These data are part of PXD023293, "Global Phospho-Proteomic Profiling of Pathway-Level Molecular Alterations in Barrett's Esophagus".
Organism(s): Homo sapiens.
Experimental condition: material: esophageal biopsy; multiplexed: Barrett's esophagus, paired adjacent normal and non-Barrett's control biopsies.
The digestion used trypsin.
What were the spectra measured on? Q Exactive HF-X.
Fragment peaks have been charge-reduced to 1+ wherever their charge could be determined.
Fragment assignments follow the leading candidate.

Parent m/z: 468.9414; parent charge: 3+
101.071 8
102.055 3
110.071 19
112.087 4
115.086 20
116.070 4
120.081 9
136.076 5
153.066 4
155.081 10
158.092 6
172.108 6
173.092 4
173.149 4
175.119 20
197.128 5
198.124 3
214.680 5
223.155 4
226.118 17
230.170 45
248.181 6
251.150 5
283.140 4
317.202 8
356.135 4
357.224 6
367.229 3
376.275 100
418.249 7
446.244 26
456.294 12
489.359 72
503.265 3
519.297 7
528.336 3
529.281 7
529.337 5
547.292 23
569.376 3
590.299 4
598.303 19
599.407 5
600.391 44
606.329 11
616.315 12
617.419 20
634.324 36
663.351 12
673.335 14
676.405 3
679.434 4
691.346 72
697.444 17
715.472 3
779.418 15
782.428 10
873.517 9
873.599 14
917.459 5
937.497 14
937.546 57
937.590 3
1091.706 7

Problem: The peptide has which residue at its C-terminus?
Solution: Lysine, i.e. K.

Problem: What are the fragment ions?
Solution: 376.275: y1 | 691.346: b5 | 489.359: y2 | 230.170: tag ion | 600.391: y3-NH3 | 634.324: b4 | 446.244: b2 | 547.292: b3 | 617.419: y3 | 226.118: internal PQ | 697.444: y4-NH3 | 673.335: b5-H2O | 663.351: a5 | 616.315: b4-H2O | 606.329: a4 | 155.081: internal GP | 317.202: b1 | 101.071: imm. Q | 529.281: b3-H2O | 418.249: a2 | 519.297: a3 | 599.407: y3-H2O | 283.140: internal GPQ | 198.124: internal PQ-CO | 102.055: imm. E

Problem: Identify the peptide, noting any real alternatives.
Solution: [TMT6plex]-SETSGPQIK[TMT6plex] (prob. 0.99)

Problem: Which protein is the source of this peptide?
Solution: Nuclear migration protein nudC (NUDC, Q9Y266), residues 97 to 105.